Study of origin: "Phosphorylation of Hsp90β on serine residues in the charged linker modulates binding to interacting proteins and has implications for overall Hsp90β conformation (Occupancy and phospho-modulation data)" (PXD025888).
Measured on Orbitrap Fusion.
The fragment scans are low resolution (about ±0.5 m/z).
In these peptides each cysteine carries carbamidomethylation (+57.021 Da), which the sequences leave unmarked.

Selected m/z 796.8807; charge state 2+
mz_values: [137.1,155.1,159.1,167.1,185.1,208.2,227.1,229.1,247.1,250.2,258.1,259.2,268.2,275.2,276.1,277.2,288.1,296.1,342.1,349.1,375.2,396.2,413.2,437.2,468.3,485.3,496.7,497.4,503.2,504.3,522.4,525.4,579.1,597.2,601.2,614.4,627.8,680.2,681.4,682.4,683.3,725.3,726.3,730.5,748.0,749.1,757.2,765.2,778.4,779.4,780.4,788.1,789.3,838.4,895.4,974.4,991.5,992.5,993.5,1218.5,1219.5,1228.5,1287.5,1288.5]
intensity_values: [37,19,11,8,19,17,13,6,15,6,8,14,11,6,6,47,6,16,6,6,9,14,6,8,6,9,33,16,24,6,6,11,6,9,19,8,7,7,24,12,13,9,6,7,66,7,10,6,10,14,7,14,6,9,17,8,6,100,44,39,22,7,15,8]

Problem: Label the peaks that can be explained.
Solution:
m/z 155.1: y1 +K(+8)
m/z 268.2: y2 +L
m/z 396.2: y4 +GA
m/z 525.4: y5 +E
m/z 683.3: y7 +SA
m/z 342.1: y7++
m/z 895.4: y9 +PD
m/z 992.5: y10 +P
m/z 496.7: y10++
m/z 1218.5: y12 +PE
m/z 208.2: b2 +K(+8)A
m/z 375.2: b3 +S(ph)
m/z 601.2: b5 +PE
m/z 627.8: b12++
m/z 137.1: y1-H2O
m/z 250.2: y2-H2O
m/z 974.4: y10-H2O
m/z 1287.5: y13-H3PO4
m/z 277.2: b3-H3PO4
m/z 503.2: b5-H3PO4
m/z 680.2: b6-H2O
m/z 349.1: b7-H3PO4++
m/z 614.4: b13-H3PO4++
m/z 748.0: prec-H3PO4++
m/z 788.1: prec-H2O++
m/z 504.3: b5-H3PO4 13C
m/z 993.5: y10 13C
m/z 1219.5: y12 13C
m/z 1288.5: y13-H3PO4 13C

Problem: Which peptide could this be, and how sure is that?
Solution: K(+8)AS(ph)PEPPDSAEGALK(+8)
Match confidence: 99%
Next best: none in contention